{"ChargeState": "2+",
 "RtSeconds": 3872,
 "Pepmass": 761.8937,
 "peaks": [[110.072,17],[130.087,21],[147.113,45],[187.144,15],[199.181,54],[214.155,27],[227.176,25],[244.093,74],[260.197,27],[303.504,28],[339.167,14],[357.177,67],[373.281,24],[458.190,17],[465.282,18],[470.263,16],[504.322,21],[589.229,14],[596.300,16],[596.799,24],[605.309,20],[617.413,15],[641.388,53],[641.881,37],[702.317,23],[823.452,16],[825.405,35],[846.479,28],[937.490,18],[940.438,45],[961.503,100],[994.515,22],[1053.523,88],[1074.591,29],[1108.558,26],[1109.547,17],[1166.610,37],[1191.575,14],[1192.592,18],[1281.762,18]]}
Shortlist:
- (+42.01)-SNLIIDAIYESSR (30%)
Explained peaks: 244.093 [b2] | 339.167 [b3-H2O] | 357.177 [b3] | 470.263 [b4] | 825.405 [y7] | 940.438 [y8] | 1053.523 [y9] | 1166.610 [y10]

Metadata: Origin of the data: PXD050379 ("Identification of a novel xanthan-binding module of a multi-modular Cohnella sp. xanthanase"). This one is from Cohnella sp. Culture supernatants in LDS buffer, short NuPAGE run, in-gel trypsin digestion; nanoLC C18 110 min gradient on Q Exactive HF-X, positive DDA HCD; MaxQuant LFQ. Sample conditions: strain: 56 VKM B-36720; genome: JAZDQE000000000; material: culture supernatant (secretome); extract: in-gel tryptic digest. The digesting enzyme was trypsin. MS2 fragmentation method: HCD.